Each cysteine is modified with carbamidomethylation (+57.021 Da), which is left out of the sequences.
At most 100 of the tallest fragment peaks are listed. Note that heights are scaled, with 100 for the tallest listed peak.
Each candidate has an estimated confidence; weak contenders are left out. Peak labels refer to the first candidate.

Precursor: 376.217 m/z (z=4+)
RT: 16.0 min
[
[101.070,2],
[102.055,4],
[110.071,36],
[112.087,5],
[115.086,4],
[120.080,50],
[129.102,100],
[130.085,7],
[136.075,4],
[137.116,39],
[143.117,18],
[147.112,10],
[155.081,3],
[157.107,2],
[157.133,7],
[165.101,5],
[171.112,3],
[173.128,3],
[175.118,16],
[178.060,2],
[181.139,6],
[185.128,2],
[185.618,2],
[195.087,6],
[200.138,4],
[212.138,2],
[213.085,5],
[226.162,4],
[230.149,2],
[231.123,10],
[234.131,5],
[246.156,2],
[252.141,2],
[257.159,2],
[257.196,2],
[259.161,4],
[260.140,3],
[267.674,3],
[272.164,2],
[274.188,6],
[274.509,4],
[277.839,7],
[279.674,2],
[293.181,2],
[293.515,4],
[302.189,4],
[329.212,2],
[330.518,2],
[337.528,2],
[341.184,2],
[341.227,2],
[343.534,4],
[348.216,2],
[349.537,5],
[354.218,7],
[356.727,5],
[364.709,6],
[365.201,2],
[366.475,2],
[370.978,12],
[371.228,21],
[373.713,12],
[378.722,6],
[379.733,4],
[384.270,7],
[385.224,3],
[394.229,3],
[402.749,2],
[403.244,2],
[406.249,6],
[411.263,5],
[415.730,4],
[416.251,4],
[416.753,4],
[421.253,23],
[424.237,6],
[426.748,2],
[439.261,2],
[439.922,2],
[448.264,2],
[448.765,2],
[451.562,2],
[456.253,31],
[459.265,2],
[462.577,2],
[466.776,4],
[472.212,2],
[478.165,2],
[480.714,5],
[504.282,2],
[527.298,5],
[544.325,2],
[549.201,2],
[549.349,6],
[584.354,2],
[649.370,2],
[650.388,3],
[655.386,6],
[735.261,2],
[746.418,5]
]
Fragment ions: 147.112 is y1 +K, 406.249 is y3 +MK, 267.674 is y4(2+) +K, 649.370 is y5 +D, 746.418 is y6 +P, 373.713 is y6(2+), 424.237 is y7(2+) +T, 349.537 is y9(3+) +AK, 185.128 is b2 +AI, 341.227 is b3 +R, 456.253 is b4 +D, 527.298 is b5 +A, 655.386 is b6 +K, 378.722 is b7(2+) +T, 129.102 is y1-H2O, 130.085 is y1-NH3, 257.196 is y2-H2O, 259.161 is y4-NH3(2+), 364.709 is y6-H2O(2+), 365.201 is y6-NH3(2+), 415.730 is y7-NH3(2+), 157.133 is a2, 112.087 is R-NH3 immonium
Proposed peptide: AIRDAKTPDKMKK [99%]
Modified residues: none | Formula: C64H116N20O19S | Theoretical neutral mass: 1500.8446 Da | Matched intensity: 36% | From protein: Ras GTPase-activating-like protein IQGAP1 (IQGAP1, P46940) | Species: Homo sapiens | Observed mass: 1500.839 Da | Order not shown by the fragments: A1-I2, M11-K12

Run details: Material from Homo sapiens was analysed. Conditions of this sample: material: cell lysate; method: SILAC, Q Exactive; silac pair: MCF-10A vs MCF-7. The proteins were cleaved with trypsin. Ion dissociation was performed by HCD.